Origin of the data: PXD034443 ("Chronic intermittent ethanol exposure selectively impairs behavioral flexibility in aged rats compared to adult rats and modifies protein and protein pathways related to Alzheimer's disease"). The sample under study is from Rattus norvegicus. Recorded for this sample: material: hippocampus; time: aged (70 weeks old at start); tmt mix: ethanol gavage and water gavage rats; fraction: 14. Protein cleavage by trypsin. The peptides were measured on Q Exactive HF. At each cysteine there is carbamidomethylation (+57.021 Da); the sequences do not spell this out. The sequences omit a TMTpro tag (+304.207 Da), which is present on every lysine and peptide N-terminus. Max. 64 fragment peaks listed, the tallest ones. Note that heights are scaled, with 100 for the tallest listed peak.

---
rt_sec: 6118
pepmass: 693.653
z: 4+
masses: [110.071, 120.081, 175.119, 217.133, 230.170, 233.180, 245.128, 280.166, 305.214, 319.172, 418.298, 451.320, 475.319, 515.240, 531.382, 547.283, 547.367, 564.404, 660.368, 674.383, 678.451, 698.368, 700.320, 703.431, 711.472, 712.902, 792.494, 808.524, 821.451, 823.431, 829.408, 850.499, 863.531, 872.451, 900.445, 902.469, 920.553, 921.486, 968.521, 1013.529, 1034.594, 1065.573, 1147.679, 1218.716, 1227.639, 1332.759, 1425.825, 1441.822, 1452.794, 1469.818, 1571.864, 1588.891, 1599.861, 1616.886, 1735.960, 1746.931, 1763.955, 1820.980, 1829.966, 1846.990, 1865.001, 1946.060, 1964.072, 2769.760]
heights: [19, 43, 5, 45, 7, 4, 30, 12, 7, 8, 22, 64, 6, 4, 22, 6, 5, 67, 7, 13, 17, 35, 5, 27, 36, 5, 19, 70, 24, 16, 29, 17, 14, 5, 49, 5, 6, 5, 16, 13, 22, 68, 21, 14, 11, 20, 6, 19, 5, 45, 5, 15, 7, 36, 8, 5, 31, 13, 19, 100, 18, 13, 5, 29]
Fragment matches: 451.320: y1 +K | 564.404: y2 +L | 711.472: y3 +F | 808.524: y4 +P | 418.298: b1 +L | 531.382: b2 +L | 678.451: b3 +F | 792.494: b4 +N | 863.531: b5 +A | 920.553: b6 +G | 1034.594: b7 +N | 1147.679: b8 +I | 1218.716: b9 +A | 1332.759: b10 +N | 1469.818: b11 +H | 1616.886: b12 +F | 1763.955: b13 +F | 1865.001: b14 +T | 1964.072: b15 +V | 1452.794: b11-NH3 | 1599.861: b12-NH3 | 1746.931: b13-NH3 | 1846.990: b14-H2O | 1946.060: b15-H2O | 1441.822: a11 | 1588.891: a12 | 1735.960: a13 | 217.133: int. PF-CO | 245.128: int. PF | 110.071: immonium H | 120.081: immonium F | 305.214: intact tag
Leading candidate: LLFNAGNIANHFFTVPFLK (confidence 0.99)
Modified residues: only the fixed ones | Formula: C122[13C]14H205N27[15N]4O30 | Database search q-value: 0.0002 | Order taken from the database: none